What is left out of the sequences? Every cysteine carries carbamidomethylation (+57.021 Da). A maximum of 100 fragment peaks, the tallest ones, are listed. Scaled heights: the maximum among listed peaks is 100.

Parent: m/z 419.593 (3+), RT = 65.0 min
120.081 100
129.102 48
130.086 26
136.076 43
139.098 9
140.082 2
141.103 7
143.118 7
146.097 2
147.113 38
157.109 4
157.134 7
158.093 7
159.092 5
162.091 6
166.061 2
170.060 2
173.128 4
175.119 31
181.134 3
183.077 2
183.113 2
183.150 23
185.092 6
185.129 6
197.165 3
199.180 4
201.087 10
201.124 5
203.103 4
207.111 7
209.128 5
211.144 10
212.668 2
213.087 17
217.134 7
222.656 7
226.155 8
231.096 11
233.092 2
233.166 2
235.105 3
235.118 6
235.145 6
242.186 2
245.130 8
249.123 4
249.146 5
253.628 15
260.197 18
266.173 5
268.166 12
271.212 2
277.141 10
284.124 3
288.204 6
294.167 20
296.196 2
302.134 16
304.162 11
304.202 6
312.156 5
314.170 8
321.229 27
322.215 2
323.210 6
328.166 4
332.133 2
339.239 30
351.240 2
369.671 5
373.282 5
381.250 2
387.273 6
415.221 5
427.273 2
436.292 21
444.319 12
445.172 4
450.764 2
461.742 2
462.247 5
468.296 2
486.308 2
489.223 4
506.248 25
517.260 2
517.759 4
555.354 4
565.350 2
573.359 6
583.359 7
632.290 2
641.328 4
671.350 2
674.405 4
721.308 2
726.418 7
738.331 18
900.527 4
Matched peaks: 147.113 y1 +K; 260.197 y2 +I; 373.282 y3 +L; 444.319 y4 +A; 573.359 y5 +E; 674.405 y6 +T; 226.155 b2 +KP; 339.239 b3 +L; 436.292 b4 +P; 583.359 b5 +F; 129.102 y1-H2O; 130.086 y1-NH3; 242.186 y2-H2O; 555.354 y5-H2O; 900.527 y8-H2O; 450.764 y8-H2O++; 209.128 b2-NH3; 321.229 b3-H2O; 322.215 b3-NH3; 565.350 b5-H2O; 284.124 int TEA-H2O; 302.134 int TEA; 314.170 int EAL; 415.221 int TEAL; 120.081 immonium F
Best candidate: KPLPFTEALIK
ID confidence: confident, 99%
Calculated monoisotopic mass: 1255.7540 Da | Bonds covered: 9 of 10 | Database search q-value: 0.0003 | Organism: Treponema denticola | Precursor neutral mass: 1255.757 Da | Order not fixed by the main ion series: K1-P2

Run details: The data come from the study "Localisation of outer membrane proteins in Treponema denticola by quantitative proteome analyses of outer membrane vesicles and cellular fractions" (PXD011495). The sample derives from Treponema denticola ATCC 35405. Experimental condition: strain: ATCC 35405. The proteins were cleaved with trypsin. Spectra were recorded on Q Exactive using HCD fragmentation.